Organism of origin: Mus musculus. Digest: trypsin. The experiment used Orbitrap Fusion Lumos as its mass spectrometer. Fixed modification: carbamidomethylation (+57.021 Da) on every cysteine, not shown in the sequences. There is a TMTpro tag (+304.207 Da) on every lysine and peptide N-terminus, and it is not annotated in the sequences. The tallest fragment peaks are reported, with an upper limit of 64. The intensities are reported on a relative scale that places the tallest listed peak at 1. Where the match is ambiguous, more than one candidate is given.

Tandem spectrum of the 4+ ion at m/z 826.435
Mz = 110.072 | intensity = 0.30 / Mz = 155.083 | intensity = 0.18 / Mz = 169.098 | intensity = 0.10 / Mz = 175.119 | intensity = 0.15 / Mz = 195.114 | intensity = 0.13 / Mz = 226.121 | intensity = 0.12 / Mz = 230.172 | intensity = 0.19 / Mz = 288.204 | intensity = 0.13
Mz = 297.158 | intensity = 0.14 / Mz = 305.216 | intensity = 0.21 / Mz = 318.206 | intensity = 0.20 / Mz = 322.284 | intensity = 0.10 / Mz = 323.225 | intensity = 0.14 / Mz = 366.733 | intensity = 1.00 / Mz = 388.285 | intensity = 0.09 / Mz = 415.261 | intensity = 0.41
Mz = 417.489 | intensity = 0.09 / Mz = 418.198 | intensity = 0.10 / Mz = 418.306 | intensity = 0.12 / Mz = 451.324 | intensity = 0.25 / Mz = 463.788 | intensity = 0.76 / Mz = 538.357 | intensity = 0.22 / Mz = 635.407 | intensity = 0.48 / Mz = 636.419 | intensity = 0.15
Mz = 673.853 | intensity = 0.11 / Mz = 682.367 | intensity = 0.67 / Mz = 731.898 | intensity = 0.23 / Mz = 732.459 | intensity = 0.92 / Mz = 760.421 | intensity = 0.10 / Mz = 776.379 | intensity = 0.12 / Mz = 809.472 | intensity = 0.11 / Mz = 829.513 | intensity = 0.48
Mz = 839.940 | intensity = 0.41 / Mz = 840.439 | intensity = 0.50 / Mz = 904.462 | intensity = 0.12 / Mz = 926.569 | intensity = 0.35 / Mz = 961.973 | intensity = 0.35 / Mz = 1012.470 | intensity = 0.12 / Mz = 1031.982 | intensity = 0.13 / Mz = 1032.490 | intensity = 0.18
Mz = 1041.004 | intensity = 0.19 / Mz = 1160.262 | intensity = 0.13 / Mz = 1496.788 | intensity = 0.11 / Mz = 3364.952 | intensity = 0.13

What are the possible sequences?
1. FPVREDLSDVTDEDTGPAQPPPPSK 99%

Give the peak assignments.
- internal GP, 155.083
- internal PA, 169.098
- internal PP, 195.114
- internal QP, 226.121
- internal PAQ, 297.158
- cleaved tag, 305.216
- y3++, 318.206
- y4++, 366.733
- y5++, 415.261
- y1+, 451.324
- y6++, 463.788
- y2+, 538.357
- y3+, 635.407
- b9-NH3++, 673.853
- b9++, 682.367
- b10++, 731.898
- y4+, 732.459
- y5+, 829.513
- b12++, 839.940
- b12++ iso1, 840.439
- b13++, 904.462
- y6+, 926.569
- b14++, 961.973
- b16-NH3++, 1032.490
- b16++, 1041.004

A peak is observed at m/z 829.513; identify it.
The ion observed at m/z 829.513 is y5+. It represents the last 5 residues (PPPSK), charge 1+.

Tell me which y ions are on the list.
y1, y2, y3, y4, y5 and y6.

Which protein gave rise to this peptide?
Rab-like protein 6 (Rabl6, Q5U3K5), residues 587 to 611.

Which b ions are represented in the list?
b9, b10, b12, b13, b14 and b16.